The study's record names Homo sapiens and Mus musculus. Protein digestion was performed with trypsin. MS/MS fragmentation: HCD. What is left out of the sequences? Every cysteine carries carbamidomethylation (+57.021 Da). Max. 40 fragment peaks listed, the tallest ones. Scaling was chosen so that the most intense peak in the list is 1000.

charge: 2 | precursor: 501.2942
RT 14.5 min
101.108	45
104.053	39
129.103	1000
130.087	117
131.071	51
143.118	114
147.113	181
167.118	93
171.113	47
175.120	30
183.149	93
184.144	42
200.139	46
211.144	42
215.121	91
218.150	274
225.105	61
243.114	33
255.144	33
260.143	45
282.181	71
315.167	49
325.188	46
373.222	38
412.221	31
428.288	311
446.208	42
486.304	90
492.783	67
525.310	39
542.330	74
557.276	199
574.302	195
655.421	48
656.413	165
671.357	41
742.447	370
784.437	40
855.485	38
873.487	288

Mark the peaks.
129.103: y(1)-H2O
742.447: y(7)
428.288: y(4)
873.487: y(8)
218.150: y(2)
557.276: b(5)-NH3
574.302: b(5)
147.113: y(1)
130.087: y(1)-NH3
183.149: int(PI-CO)
542.330: y(5)
282.181: int(PIA)
492.783: prec-NH3^2+
315.167: int(SLN)
655.421: y(6)
200.139: y(2)-H2O
325.188: int(LNP)
101.108: a(1)
260.143: b(2)
446.208: int(MSLN)
211.144: int(PI)
671.357: b(6)
784.437: b(7)
104.053: imm. M
855.485: b(8)
243.114: b(2)-NH3
412.221: int(SLNP)

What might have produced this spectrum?
#1 KMSLNPIAK [0.99]

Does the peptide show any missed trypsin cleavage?
The sequence shows 1: after K1.

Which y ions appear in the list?
y1, y2, y4, y5, y6, y7 and y8.

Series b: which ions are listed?
b2, b5, b6, b7 and b8.